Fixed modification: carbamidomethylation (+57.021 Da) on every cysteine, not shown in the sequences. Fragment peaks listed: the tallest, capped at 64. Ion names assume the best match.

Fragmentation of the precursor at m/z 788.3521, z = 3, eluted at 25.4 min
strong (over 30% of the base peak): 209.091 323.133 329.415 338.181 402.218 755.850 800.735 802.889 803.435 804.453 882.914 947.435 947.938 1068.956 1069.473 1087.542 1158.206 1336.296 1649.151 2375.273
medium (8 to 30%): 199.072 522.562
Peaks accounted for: [(803.435, "y8"), (402.218, "y8++"), (802.889, "y15++"), (882.914, "y16++ +C"), (947.435, "y17++ +E"), (1068.956, "y19++ +NE"), (209.091, "b2-H2O"), (323.133, "b3-H2O"), (947.938, "y17++ isotope")]
Rank 1: EPNEECARPTCSEPQGFGAVK
Conf.: fairly high
Share of listed intensity explained: 55%; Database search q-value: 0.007; Organism: Caenorhabditis elegans; Residues the ladder does not order: E1-P2, N3-E4, A7-E13, P14-K21

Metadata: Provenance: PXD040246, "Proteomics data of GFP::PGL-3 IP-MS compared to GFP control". The sample analysed here came from Caenorhabditis elegans. Experimental condition: material: embryos; treatment: heat stress (26 °C); extract: GFP-Trap immunoprecipitation. Peptides were generated by digestion with trypsin. For these measurements the instrument was Orbitrap Exploris 480 and fragmentation was done by HCD.